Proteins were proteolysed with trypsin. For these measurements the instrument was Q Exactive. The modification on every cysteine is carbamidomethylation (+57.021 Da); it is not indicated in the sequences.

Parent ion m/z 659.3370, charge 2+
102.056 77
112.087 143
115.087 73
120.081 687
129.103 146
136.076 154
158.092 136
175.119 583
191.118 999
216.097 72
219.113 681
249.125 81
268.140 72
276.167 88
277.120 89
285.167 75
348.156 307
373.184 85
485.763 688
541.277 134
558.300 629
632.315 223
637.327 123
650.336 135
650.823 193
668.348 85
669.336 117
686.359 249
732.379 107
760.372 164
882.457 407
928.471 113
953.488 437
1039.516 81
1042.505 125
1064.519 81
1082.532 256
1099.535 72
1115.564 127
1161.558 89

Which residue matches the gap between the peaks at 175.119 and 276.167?
A residue mass of 101.048, that of threonine (T), matches the observed gap of 101.048.

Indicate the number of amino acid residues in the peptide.
12 residues.

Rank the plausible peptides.
  AFEAGRQPANTR (prob. 99%)

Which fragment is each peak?
mz,ion
102.056,imm(E)
112.087,imm(R-NH3)
120.081,imm(F)
158.092,y1-NH3
175.119,y1
191.118,a2
216.097,int NT
219.113,b2
249.125,int FE-CO
276.167,y2
277.120,int FE
285.167,int RQ
348.156,b3
373.184,y3-NH3
485.763,y9^2+
541.277,y5-NH3
558.300,y5
632.315,b6
650.336,p-H2O^2+
650.823,p-NH3^2+
668.348,y6-H2O
669.336,y6-NH3
686.359,y6
732.379,a7
760.372,b7
882.457,y8-NH3
928.471,b9
953.488,y9-NH3
1042.505,b10
1082.532,y10-NH3

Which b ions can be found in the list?
b2, b3, b6, b7, b9 and b10.

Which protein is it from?
40S ribosomal protein S8 (NCU08500, V5IPM8), residues 26 to 37.